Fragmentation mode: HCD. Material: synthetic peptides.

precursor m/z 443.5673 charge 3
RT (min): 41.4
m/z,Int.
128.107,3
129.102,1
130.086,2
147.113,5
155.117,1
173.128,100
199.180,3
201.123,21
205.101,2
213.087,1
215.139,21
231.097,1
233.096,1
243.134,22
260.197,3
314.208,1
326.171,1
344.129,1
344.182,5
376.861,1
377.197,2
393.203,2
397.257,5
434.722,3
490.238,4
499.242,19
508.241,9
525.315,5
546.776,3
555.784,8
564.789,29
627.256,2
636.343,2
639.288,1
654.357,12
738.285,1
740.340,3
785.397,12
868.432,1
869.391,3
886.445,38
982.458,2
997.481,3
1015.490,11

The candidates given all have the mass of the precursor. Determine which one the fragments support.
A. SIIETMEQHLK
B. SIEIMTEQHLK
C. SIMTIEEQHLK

Choice A, SIIETMEQHLK.

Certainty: firm
Fragment matches: [(129.10, "y1-H2O"), (130.09, "y1-NH3"), (147.11, "y1"), (173.13, "a2"), (201.12, "b2"), (205.10, "int TM-CO"), (213.09, "int ET-H2O"), (215.14, "int IE-CO"), (231.10, "int ET"), (233.10, "int TM"), (243.13, "int IE"), (260.20, "y2"), (314.21, "b3"), (326.17, "int IET-H2O"), (344.18, "int IET"), (376.86, "y9+++"), (377.20, "y9+++ isotope"), (393.20, "y6++"), (397.26, "y3"), (434.72, "y7-H2O++"), (499.24, "y8-H2O++"), (525.32, "y4"), (555.78, "y9-H2O++"), (564.79, "y9++"), (636.34, "y5-H2O"), (654.36, "y5"), (785.40, "y6"), (868.43, "y7-H2O"), (886.45, "y7"), (997.48, "y8-H2O"), (1015.49, "y8")]